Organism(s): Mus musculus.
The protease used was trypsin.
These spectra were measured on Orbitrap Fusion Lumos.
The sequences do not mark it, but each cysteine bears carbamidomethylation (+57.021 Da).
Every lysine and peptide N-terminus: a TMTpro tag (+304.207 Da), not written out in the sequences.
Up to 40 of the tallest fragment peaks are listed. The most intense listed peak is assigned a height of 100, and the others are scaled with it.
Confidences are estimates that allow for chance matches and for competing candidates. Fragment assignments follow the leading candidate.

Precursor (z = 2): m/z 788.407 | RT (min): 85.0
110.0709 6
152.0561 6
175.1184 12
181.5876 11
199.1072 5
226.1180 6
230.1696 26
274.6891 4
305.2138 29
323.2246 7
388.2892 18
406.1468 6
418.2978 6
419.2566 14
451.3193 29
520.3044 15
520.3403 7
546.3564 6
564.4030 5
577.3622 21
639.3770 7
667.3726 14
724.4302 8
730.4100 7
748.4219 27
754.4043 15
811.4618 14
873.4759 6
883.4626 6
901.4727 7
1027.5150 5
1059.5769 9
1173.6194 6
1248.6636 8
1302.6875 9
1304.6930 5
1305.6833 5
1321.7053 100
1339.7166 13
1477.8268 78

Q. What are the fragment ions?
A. 305.21 whole tag | 419.26 b1 | 451.32 y1 | 520.30 b2 | 520.34 y2-H3PO4 | 577.36 y3-H3PO4 | 639.38 a3 | 667.37 b3 | 724.43 y4-H3PO4 | 754.40 b4 | 811.46 y5-H3PO4 | 873.48 a5 | 883.46 b5-H2O | 901.47 b5 | 1027.52 b7-H3PO4 | 1059.58 y7-H3PO4

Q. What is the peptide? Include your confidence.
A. NTFSFGS(+79.97)K
Assignment confidence: almost certain, 99%
Not ruled out: nothing close